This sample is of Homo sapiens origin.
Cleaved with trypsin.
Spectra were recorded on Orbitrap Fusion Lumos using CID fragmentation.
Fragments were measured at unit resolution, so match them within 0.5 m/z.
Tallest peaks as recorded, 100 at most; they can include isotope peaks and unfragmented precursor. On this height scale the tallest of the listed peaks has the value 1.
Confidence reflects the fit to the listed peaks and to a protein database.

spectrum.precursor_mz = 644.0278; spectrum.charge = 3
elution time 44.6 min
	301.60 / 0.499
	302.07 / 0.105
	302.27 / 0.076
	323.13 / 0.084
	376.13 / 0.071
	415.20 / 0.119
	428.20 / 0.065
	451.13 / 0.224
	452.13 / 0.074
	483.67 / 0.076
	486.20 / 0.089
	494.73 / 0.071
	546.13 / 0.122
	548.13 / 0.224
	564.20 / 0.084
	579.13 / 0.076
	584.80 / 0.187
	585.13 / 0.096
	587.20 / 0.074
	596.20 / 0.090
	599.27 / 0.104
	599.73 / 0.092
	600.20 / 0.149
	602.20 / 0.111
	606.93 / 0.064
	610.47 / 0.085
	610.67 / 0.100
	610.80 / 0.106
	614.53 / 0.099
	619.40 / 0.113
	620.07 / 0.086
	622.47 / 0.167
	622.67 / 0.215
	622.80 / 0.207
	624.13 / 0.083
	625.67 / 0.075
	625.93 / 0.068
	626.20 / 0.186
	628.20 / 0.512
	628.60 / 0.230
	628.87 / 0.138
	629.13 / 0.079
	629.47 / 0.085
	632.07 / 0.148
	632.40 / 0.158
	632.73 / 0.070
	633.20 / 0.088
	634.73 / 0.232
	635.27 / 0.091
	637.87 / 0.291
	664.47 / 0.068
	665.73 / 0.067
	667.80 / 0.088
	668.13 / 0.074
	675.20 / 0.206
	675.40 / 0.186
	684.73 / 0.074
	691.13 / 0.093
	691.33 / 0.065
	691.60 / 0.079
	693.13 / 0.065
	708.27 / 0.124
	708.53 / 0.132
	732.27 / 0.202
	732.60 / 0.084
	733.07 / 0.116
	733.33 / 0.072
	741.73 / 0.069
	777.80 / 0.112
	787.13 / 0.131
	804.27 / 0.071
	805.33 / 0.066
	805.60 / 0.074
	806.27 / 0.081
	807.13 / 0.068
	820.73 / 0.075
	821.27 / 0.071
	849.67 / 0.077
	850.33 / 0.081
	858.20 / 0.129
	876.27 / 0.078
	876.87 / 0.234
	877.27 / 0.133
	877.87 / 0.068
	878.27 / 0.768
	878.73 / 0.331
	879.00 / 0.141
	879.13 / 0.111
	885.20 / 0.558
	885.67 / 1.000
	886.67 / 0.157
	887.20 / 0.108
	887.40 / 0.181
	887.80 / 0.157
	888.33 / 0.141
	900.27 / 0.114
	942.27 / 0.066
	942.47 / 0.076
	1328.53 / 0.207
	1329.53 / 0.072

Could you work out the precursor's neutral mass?
1929.062 Da, which is the difference m/z − 1.00728 multiplied by 3.

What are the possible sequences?
(+304.21)-AGIEGPLLASDVGRDR (prob. 99%)

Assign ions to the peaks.
301.60	y5++
376.13	b1
415.20	b2-H2O or b6++
428.20	y3-H2O
494.73	y9++
546.13	b3
585.13	y5-NH3
600.20	y11++
602.20	y5
628.20	y12++
675.20	b4
732.27	b5
777.80	y15++
804.27	y7
820.73	b14++
878.27	b15++
942.47	b7
1328.53	b11
1329.53	b11 M+1

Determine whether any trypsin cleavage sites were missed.
Number missed: 1, directly after R14.

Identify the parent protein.
Protein SON (SON, P18583), residues 1750 to 1765.

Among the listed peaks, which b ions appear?
b1, b3, b4, b5, b7, b11, b14 and b15.